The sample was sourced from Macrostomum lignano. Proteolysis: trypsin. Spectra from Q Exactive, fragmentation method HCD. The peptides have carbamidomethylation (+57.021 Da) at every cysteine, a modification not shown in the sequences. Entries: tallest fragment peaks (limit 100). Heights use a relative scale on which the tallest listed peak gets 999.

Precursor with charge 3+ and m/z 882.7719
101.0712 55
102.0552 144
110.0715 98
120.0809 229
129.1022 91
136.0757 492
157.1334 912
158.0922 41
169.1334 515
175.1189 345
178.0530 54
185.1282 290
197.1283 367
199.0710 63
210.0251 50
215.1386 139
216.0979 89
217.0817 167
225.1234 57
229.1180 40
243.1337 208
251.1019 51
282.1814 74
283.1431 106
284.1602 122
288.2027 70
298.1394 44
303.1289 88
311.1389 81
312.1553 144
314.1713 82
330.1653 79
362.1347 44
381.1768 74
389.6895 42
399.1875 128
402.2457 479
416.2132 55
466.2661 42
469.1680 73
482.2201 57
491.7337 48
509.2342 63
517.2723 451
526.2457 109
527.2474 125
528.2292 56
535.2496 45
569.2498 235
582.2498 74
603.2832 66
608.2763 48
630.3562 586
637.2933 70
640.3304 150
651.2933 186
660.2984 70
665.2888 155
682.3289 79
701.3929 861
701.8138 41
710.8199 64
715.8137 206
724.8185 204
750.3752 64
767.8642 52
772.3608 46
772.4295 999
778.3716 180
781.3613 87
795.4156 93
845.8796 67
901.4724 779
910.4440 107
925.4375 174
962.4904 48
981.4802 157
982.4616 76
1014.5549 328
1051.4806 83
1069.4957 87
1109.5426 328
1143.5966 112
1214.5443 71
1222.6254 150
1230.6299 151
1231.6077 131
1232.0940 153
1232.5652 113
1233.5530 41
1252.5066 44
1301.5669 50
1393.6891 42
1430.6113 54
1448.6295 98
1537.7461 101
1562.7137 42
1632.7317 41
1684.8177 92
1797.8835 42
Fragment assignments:
- y7+, 772.4295
- a2+, 157.1334
- y6+, 701.3929
- y8+, 901.4724
- y5+, 630.3562
- int(PV-CO), 169.1334
- imm. Y, 136.0757
- y3+, 402.2457
- y4+, 517.2723
- int(PV), 197.1283
- y1+, 175.1189
- y9+, 1014.5549
- b2+, 185.1282
- imm. F, 120.0809
- int(EL), 243.1337
- int(SE), 217.0817
- int(PVSDEH), 665.2888
- y11+, 1230.6299
- imm. E, 102.0552
- int(SEL-H2O), 312.1553
- int(EL-CO), 215.1386
- int(PVSD), 399.1875
- int(PVS), 284.1602
- y10+, 1143.5966
- y14+, 1537.7461
- imm. H, 110.0715
- y15+, 1684.8177
- int(LEA), 314.1713
- int(SEL), 330.1653
- b3+, 282.1814
- int(SDEH), 469.1680
- y2+, 288.2027
- int(SE-H2O), 199.0710
- int(EL-H2O), 225.1234
- int(PVSDE), 528.2292
- int(SY), 251.1019
- b9+, 962.4904
- y16+, 1797.8835
- y12+, 1393.6891
- y1-NH3+, 158.0922
- int(LD), 229.1180
Suggested sequence: ALPVSDEHLFGSYSELEAALDNLR [almost certain]
Formula: C117H180N30O40 | Calculated mass: 2645.2973 Da | Error: -1.3 ppm | Share of listed intensity explained: 65% | Bond coverage: 17 of 23 | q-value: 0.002 | Observed mass: 2645.294 Da | Peptide ends: one end was not made by the enzyme